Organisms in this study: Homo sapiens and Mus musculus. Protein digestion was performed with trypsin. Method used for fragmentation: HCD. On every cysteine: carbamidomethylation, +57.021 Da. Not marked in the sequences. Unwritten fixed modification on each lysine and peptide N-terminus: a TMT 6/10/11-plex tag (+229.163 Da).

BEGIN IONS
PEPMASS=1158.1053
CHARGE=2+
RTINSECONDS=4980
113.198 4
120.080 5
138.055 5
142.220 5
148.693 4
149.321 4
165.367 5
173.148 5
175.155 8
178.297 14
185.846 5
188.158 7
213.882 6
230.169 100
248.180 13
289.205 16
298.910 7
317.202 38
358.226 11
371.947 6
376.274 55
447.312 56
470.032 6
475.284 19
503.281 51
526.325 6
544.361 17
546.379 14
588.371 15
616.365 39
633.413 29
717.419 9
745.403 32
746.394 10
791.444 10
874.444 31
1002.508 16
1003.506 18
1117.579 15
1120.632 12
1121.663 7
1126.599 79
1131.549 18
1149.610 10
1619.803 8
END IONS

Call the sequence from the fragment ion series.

The precursor appears at m/z 1158.1053 with charge 2+; its neutral mass is 2314.196 Da.

y series, C-terminal end first, starting from the mass of water plus a proton (19.018):
y1 376.274: +357.256 = K(+229.16)
y2 447.312: +71.038 = A
y3 546.379: +99.067 = V
y4 633.413: +87.034 = S
The last y ion falls 1681.79 short of MH+, which corresponds to unidentified residues

b-ion ladder, read starting at the N-terminus, from a single proton (1.007):
b1 317.202: +316.195 = S with the terminal +229.16
b2 503.281: +186.079 = W
b3 616.365: +113.084 = L/I
b4 745.403: +129.038 = E
b5 874.444: +129.041 = E
b6 1002.508: +128.064 = Q
b7 1131.549: +129.041 = E

From b 1131.549, y 633.413 and the neutral mass: 551.25 = unidentified residues

These singly charged ions give only part of the sequence: SWLEEQE[551.25]SVAK. Any L could be I.

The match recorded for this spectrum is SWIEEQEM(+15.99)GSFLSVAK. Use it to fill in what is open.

The gap of 551.25 is M(+15.99)GSFL, calculated 551.241.
Total: 2314.192 Da calculated, 2314.196 Da from the precursor.

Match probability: 99%
Peak annotations:
immonium F 120.080
cleaved tag 230.169
a1 289.205
b1 317.202
y1 376.274
y2 447.312
a2 475.284
b2 503.281
y3 546.379
a3 588.371
b3 616.365
y4 633.413
b4 745.403
b5 874.444
b6 1002.508
b6 isotope 1003.506
b7 1131.549